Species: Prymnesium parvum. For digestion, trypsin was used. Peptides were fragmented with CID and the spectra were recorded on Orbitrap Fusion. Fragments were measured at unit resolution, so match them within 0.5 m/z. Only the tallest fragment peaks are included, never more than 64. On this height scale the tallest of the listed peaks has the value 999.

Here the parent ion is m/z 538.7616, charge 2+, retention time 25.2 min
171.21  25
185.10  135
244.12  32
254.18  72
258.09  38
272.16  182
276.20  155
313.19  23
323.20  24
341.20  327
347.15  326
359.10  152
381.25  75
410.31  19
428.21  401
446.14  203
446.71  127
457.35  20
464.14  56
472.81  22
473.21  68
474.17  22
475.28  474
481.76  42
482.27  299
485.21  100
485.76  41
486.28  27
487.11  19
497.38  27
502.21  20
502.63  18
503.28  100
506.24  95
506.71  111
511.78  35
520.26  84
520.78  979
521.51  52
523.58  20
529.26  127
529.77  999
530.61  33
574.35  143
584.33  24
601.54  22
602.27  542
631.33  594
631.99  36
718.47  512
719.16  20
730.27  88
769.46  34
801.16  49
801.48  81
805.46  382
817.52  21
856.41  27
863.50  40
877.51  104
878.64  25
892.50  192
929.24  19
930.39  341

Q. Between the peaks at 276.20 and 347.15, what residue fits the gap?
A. That is a gap of 70.95, so it matches alanine (A) (residue mass 71.04).

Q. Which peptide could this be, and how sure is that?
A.
1) (+42.01)-AASSSGVQAEK (confident)

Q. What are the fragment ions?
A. {"185.10": "b2", "244.12": "a3", "254.18": "b3-H2O", "258.09": "y2-H2O", "272.16": "b3", "276.20": "y2", "341.20": "b4-H2O", "347.15": "y3", "359.10": "b4", "428.21": "b5-H2O", "446.14": "b5", "446.71": "y9(2+)", "457.35": "y4-H2O", "475.28": "y4", "482.27": "y10(2+)", "485.21": "b6-H2O", "503.28": "b6", "529.77": "precursor-H2O(2+)", "574.35": "y5", "584.33": "b7-H2O", "602.27": "b7", "631.33": "y6", "718.47": "y7", "730.27": "b8", "801.48": "b9", "805.46": "y8", "892.50": "y9", "930.39": "b10"}

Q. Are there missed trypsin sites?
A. No.

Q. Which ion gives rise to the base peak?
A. At m/z 529.77 the ion is precursor-H2O(2+), which denotes the whole peptide after loss of water.